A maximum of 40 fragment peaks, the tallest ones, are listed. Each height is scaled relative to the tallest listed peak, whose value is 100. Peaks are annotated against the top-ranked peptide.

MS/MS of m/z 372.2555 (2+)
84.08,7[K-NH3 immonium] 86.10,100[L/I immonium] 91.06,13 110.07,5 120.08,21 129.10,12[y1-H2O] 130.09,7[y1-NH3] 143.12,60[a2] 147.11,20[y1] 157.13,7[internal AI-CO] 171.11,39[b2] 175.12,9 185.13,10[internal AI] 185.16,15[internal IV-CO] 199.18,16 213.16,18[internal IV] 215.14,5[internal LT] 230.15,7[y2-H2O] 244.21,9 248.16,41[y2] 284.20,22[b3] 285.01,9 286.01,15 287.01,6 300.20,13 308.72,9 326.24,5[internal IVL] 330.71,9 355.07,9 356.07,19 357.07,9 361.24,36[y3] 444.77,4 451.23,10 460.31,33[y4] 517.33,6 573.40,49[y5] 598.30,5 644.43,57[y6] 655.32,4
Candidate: VAIVLTK (0.99)
Formula: C35H66N8O9 | Intensity explained: 73% | Bond coverage: 6 of 6 | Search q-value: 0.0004 | Precursor neutral mass: 742.496 Da | Order not fixed by the main ion series: none

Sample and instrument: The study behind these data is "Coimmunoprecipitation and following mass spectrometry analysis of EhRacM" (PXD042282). Source species: Entamoeba histolytica HM-1:IMSS. Sample details: strain: HM-1:IMSS; material: trophozoites; genotype: HA-EhRacM overexpression; treatment: DSP crosslinking; medium: BIS medium; extract: anti-HA co-immunoprecipitation eluate. Proteins were digested with trypsin. Acquisition was done on Orbitrap Fusion Lumos.